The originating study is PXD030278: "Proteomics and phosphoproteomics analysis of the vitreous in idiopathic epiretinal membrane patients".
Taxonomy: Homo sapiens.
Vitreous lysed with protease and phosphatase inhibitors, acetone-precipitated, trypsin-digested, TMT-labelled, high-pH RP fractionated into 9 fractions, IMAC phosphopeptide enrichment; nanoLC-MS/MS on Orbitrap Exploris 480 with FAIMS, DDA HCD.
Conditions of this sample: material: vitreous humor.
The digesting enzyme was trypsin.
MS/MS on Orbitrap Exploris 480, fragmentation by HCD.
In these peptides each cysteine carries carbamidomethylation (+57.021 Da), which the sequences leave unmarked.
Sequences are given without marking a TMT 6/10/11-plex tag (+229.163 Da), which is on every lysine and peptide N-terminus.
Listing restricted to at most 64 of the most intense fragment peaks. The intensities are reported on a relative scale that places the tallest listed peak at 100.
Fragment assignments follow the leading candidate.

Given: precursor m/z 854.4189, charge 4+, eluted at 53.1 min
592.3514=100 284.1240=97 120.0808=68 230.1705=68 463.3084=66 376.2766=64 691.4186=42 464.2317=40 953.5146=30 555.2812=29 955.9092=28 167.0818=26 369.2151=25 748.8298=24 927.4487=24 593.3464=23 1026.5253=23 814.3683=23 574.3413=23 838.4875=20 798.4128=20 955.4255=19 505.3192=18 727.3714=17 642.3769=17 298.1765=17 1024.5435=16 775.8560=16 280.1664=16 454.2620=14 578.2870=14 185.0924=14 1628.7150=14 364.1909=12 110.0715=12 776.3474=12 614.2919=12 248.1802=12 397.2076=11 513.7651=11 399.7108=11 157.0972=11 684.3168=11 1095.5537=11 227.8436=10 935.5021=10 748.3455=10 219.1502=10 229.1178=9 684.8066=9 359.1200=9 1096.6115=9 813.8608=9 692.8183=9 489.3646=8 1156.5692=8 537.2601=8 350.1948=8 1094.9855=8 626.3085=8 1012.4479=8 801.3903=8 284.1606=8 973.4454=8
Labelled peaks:
376.2766 → y1 +K
463.3084 → y2 +S
592.3514 → y3 +E
691.4186 → y4 +V
838.4875 → y5 +F
953.5146 → y6 +D
1024.5435 → y7 +A
454.2620 → b2 +SH
614.2919 → b3 +C
727.3714 → b4 +I
364.1909 → b4 2+
798.4128 → b5 +A
399.7108 → b5 2+
927.4487 → b6 +E
464.2317 → b6 2+
1026.5253 → b7 +V
513.7651 → b7 2+
578.2870 → b8 2+ +E
692.8183 → b10 2+ +ND
748.3455 → b11 2+ +E[Dehydrated]
813.8608 → b12 2+ +M
955.4255 → b15 2+ +PAD
574.3413 → y3-H2O
935.5021 → y6-H2O
626.3085 → b9-H2O 2+
1094.9855 → b18-H2O 2+
157.0972 → internal PS-CO
167.0818 → internal PS-H2O
185.0924 → internal PS
229.1178 → internal EV
280.1664 → internal LPS-H2O
284.1240 → internal PAD
298.1765 → internal LPS
359.1200 → internal END
369.2151 → internal PSLA
397.2076 → internal PADL
555.2812 → internal PSLAAD
110.0715 → immonium H
120.0808 → immonium F
230.1705 → intact tag
Call: SHCIAEVENDE[Dehydrated]MPADLPSLAADFVESK
Est. probability: 75%
Other contenders: SHCIAEVEND[Dehydrated]EMPADLPSLAADFVESK - 10%; another sequence or form - 15%
Protein match: Albumin (ALB, P02768) | Residues: 311-337 | Organism: Homo sapiens